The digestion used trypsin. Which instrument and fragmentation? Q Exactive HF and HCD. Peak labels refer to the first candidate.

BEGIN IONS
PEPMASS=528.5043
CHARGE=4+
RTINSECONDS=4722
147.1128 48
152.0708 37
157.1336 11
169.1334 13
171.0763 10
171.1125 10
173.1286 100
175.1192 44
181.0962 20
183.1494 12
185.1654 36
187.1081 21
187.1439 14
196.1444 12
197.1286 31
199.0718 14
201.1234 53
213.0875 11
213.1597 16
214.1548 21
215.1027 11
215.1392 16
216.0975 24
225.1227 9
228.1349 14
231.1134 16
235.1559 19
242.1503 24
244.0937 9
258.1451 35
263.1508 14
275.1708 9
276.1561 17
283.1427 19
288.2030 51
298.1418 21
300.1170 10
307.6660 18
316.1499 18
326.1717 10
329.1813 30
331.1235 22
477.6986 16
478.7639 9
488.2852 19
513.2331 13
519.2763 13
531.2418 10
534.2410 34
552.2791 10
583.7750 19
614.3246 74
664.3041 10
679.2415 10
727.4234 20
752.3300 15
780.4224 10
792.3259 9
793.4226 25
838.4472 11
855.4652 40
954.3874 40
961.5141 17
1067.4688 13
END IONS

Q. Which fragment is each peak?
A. {"y1": 147.1128, "y2": 276.1561, "y6": 752.3300, "y8": 954.3874, "y8++": 477.6986, "y9": 1067.4688, "y9++": 534.2410, "y10++": 583.7750, "b2": 216.0975, "b3": 331.1235, "b5": 531.2418, "y2-H2O": 258.1451, "b2-NH3": 199.0718, "b5-H2O": 513.2331, "int DVT-H2O": 298.1418, "int DVT": 316.1499}

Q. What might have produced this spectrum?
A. SQDVTVDSIVLSDSHHDEK
Conf.: confident, 99%

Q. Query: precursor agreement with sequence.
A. That is an error of +3.1 ppm, since the calculated m/z is 528.5026.

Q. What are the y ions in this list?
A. y1, y2, y6, y8, y9 and y10.

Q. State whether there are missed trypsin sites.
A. It has none.

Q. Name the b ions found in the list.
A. b2, b3 and b5.